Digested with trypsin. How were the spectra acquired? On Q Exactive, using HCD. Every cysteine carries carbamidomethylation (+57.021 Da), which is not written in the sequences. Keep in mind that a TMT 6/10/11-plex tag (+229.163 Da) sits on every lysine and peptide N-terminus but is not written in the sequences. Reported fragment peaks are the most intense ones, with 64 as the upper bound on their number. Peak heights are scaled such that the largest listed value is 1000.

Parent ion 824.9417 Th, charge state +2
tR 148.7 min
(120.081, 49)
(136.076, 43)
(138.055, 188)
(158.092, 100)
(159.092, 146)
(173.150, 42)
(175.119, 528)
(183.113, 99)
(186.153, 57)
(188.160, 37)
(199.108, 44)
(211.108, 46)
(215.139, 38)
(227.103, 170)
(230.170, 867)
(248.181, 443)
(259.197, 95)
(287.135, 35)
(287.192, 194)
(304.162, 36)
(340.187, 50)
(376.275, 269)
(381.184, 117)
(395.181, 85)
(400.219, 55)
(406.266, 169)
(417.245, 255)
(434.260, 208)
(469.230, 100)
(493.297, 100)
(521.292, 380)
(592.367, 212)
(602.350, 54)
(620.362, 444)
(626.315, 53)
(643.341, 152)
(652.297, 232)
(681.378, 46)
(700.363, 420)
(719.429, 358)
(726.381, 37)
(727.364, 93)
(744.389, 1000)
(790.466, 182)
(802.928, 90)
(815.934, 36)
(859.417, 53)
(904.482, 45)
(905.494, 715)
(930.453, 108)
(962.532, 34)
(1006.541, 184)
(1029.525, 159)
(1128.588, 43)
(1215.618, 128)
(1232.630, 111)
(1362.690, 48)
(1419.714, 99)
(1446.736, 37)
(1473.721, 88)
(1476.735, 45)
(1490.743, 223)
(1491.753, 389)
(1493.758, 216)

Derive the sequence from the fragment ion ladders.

Precursor m/z 824.9417 at 2+ works out to 1647.869 Da neutral mass.

Here is the y series, read from the C-terminus and starting from water plus a proton (19.018):
y1 175.119: +156.101 = R
y2 304.162: +129.043 = maybe E
y3 417.245: +113.083 = L/I
y5 643.341: +226.096 = a gap, perhaps E + P
y6 744.389: +101.048 = T
y7 859.417: +115.028 = D
y8 930.453: +71.036 = A
y9 1029.525: +99.072 = V
y10 1128.588: +99.063 = V
y11 1215.618: +87.030 = S
y12 1362.690: +147.072 = F
Spacing between the final y ion and MH+: 286.19 = G with the terminal +229.16

Here is the b series, read from the N-terminus and starting from a proton (1.007):
b1 287.192: +286.185 = G with the terminal +229.16
b2 434.260: +147.068 = F
b3 521.292: +87.032 = S
b4 620.362: +99.070 = V
b5 719.429: +99.067 = V
b6 790.466: +71.037 = A
b7 905.494: +115.028 = D
b8 1006.541: +101.047 = T
b10 1232.630: +226.089 = a gap, perhaps E + P
From the end of the b ladder to the whole peptide (MH+, less water): 398.24 = a gap (residues unknown)

Partial sequence: GFSVVADT[226.089 Da]L[129.043 Da]R. Each L may be isoleucine.

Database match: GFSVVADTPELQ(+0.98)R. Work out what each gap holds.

226.089 = PE (calculated 226.095)
129.043 = Q(+0.98) (calculated 129.043)
Whole peptide: calculated 1647.867 Da, measured 1647.869.

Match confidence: 99%
Fragment ions: 744.389: y6, 230.170: intact tag, 905.494: b7, 175.119: y1, 620.362: b4, 521.292: b3, 719.429: b5, 417.245: y3, 592.367: a4, 434.260: b2, 287.192: b1, 1006.541: b8, 790.466: b6, 227.103: int PE, 406.266: a2, 1029.525: y9, 643.341: y5, 1215.618: y11, 1232.630: b10, 930.453: y8, 493.297: a3, 158.092: y1-NH3, 469.230: int PELQ(+0.98), 259.197: a1, 727.364: y6-NH3, 400.219: y3-NH3, 602.350: b4-H2O, 626.315: y5-NH3, 859.417: y7, 340.187: int PEL, 120.081: imm F, 1362.690: y12, 199.108: int TP, 1128.588: y10, 726.381: y6-H2O, 304.162: y2, 815.934: precursor-H2O++, 287.135: y2-NH3